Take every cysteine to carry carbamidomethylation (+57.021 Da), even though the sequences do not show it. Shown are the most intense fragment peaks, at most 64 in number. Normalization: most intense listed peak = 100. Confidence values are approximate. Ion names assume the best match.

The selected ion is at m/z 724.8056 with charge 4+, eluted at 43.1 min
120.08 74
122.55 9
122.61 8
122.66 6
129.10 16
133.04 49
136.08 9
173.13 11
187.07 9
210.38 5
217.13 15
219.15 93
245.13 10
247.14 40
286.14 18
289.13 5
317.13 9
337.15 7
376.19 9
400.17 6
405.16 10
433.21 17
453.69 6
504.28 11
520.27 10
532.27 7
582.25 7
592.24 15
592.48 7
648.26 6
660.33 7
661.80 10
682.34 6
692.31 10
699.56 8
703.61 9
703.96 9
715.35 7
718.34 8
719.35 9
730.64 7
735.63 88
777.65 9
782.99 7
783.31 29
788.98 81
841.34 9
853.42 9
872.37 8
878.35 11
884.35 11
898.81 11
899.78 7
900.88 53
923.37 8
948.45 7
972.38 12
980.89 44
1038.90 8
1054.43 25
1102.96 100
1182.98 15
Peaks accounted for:
520.27 y4
923.37 y7
661.80 y11^2
872.37 y14^2
900.88 y15^2
980.89 y16^2
1054.43 y17^2
1102.96 y18^2
735.63 y18^3
1182.98 y19^2
788.98 y19^3
247.14 b2
376.19 b3
433.21 b4
532.27 b5
692.31 b6
129.10 y1-18
972.38 y16-17^2
219.15 a2
504.28 a5
187.07 int. EG
217.13 int. PF-28
245.13 int. PF
286.14 int. VEG
317.13 int. GVC
120.08 imm F
133.04 imm C(cam)
136.08 imm Y
Peptide: FVEGVCPFCGYEEARGDQCDRCGK
Match confidence: 0.99
Modified residues: only the fixed ones; Matched intensity: 74%; Backbone bonds with an ion: 12 of 23; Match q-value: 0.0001; Protein match: Methionine--tRNA ligase, cytoplasmic (Mars1, Q68FL6); Measured neutral mass: 2895.193 Da; Stretches of unproven order: F1-V2, Y11-E13, A14-D17, Q18-D20, R21-K24

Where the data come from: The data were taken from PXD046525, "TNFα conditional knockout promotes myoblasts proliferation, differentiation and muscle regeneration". Taxon: Mus musculus. The sample: material: primary myoblasts; genotype: floxed control (Tnf flox); time: 2 days differentiation; extract: cytoplasmic protein fraction. Digest: trypsin. MS2 spectra: HCD, acquired on Orbitrap Exploris 480.